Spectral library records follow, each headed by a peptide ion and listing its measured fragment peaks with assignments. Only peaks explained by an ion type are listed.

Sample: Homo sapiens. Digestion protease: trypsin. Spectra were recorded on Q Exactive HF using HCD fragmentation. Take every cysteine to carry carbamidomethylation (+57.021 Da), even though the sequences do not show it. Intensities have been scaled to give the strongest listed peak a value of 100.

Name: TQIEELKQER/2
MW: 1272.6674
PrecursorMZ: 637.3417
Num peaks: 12
101.0715 14 immonium Q
102.0554 33 immonium E
175.1191 68 y(1)
230.1137 100 b(2)
432.2210 13 y(3)
522.7906 21 y(8)^2
560.3174 19 y(4)
578.3066 16 y(9)-NH3^2
673.3967 26 y(5)
802.4375 31 y(6)
931.4844 70 y(7)
1044.5693 76 y(8)
Assignment confidence: 0.99

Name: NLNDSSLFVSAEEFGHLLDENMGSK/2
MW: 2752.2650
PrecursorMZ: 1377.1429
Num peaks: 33
200.1395 13 a(2)
228.1344 15 b(2)
291.1664 14 y(3)
422.2065 12 y(4)
457.2042 11 b(4)
536.2490 13 y(5)
613.2575 10 b(6)-H2O
665.2914 25 y(6)
726.3455 11 b(7)-H2O
727.3297 11 b(7)-NH3
744.3576 10 b(7)
780.3177 25 y(7)
874.3962 13 b(16)^2
891.4183 12 b(8)
893.4025 25 y(8)
990.4863 9 b(9)
1006.4860 27 y(9)
1143.5474 17 y(10)
1149.0494 10 y(21)^2
1200.5701 33 y(11)
1347.6400 25 y(12)
1368.6367 24 p-NH3^2
1476.6824 20 y(13)
1605.7294 23 y(14)
1676.7670 28 y(15)
1745.7933 11 y(16)-H2O
1746.7761 15 y(16)-NH3
1763.7993 100 y(16)
1845.8427 9 y(17)-NH3
1862.8755 49 y(17)
2009.9375 41 y(18)
2123.0146 10 y(19)
2210.0679 9 y(20)
Assignment confidence: 0.99